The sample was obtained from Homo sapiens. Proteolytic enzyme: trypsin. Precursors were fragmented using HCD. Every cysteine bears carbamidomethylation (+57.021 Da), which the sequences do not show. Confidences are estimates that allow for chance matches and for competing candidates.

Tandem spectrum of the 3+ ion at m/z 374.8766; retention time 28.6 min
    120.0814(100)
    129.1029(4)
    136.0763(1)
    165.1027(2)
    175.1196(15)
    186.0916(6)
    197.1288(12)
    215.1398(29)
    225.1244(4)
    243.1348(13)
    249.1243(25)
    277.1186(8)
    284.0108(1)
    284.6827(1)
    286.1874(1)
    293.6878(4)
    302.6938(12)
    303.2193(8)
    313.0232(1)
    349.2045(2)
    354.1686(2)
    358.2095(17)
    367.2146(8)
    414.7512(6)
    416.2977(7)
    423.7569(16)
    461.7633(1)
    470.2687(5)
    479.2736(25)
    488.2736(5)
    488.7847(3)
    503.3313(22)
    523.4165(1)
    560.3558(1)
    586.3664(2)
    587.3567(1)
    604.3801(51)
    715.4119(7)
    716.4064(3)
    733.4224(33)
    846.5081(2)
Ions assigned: 175.1196 = y1; 416.2977 = y3; 503.3313 = y4; 604.3801 = y5; 302.6938 = y5++; 733.4224 = y6; 367.2146 = y6++; 846.5081 = y7; 423.7569 = y7++; 488.2736 = y8++; 277.1186 = b2; 286.1874 = y2-NH3; 586.3664 = y5-H2O; 587.3567 = y5-NH3; 293.6878 = y5-H2O++; 715.4119 = y6-H2O; 358.2095 = y6-H2O++; 414.7512 = y7-H2O++; 479.2736 = y8-H2O++; 249.1243 = a2; 215.1398 = internal Q(deam)L-CO; 243.1348 = internal Q(deam)L; 120.0814 = Imm-F
Interpretation: FQ(deam)LETSLKR - firm
Calculated mass: 1121.6081 Da
Precursor mass error: -0.1 ppm
Intensity explained: 87%
Bonds covered: 7 of 8
Species: Homo sapiens
Precursor neutral mass: 1121.608 Da
Order not fixed by the main ion series: L7-K8